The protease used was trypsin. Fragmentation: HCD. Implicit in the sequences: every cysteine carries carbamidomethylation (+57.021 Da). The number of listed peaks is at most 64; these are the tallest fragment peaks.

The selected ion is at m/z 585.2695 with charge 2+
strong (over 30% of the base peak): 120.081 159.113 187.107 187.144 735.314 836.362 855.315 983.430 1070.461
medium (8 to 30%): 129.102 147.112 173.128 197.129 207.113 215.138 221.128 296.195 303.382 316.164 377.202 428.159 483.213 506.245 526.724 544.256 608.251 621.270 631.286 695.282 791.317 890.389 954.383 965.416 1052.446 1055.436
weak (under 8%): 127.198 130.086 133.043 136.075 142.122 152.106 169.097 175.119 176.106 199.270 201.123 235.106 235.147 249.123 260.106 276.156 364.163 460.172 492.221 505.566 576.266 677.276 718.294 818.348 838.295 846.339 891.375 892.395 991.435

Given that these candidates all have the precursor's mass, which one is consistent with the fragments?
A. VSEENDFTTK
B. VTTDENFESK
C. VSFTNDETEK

C (VSFTNDETEK). How many b and y ions does each candidate match? 5 for A, 3 for B and 11 for C.

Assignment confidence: high, 99%
Assignments: 836.362: y7; 120.081: Imm-F; 1070.461: y9; 983.430: y8; 735.314: y6; 159.113: a2; 187.107: b2; 207.113: internal SF-CO; 483.213: y8-H2O^2; 526.724: y9-H2O^2; 377.202: y3; 147.112: y1; 1052.446: y9-H2O; 221.128: internal FT-CO; 506.245: y4; 129.102: y1-H2O; 316.164: b3-H2O; 621.270: y5; 965.416: y8-H2O; 818.348: y7-H2O; 249.123: internal FT; 492.221: y8^2; 718.294: y6-NH3; 276.156: y2; 169.097: b2-H2O; 235.106: internal SF; 576.266: parent-H2O^2; 130.086: y1-NH3